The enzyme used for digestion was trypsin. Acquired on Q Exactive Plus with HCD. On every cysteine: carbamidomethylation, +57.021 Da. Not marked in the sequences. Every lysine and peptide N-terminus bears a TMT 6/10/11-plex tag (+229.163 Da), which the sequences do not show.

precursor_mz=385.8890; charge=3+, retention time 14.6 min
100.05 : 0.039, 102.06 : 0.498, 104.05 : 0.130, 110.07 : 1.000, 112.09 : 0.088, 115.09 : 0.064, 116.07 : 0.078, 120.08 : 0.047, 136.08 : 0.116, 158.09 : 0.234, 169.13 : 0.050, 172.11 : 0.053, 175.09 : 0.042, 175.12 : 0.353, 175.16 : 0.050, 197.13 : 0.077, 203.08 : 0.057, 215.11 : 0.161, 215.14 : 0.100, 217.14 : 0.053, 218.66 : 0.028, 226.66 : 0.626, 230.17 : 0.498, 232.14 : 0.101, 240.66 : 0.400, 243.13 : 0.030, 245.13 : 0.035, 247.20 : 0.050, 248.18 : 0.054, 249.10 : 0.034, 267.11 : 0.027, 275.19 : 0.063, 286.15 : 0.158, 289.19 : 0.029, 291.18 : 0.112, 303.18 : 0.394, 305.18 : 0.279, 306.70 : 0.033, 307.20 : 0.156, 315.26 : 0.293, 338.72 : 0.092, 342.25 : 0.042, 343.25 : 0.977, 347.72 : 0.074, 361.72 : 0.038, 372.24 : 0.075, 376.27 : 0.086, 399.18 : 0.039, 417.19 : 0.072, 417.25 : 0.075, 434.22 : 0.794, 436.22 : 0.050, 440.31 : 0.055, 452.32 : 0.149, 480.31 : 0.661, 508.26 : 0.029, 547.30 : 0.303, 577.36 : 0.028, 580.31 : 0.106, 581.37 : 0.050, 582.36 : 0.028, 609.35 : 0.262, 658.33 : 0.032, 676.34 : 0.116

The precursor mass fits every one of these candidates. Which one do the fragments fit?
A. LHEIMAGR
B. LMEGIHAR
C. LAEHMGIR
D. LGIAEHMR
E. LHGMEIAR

A - LHEIMAGR.

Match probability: 0.99
Fragment annotation: 175.12 = y1 | 232.14 = y2 | 303.18 = y3 | 434.22 = y4 | 547.30 = y5 | 676.34 = y6 | 343.25 = b1 | 480.31 = b2 | 240.66 = b2++ | 609.35 = b3 | 305.18 = b3++ | 361.72 = b4++ | 158.09 = y1-NH3 | 215.11 = y2-NH3 | 286.15 = y3-NH3 | 417.19 = y4-NH3 | 658.33 = y6-H2O | 315.26 = a1 | 452.32 = a2 | 175.09 = MA-CO internal | 203.08 = MA internal | 217.14 = IM-CO internal | 245.13 = IM internal | 249.10 = HE-H2O internal | 267.11 = HE internal | 102.06 = imm(E) | 104.05 = imm(M) | 110.07 = imm(H) | 112.09 = imm(R-NH3) | 230.17 = tag ion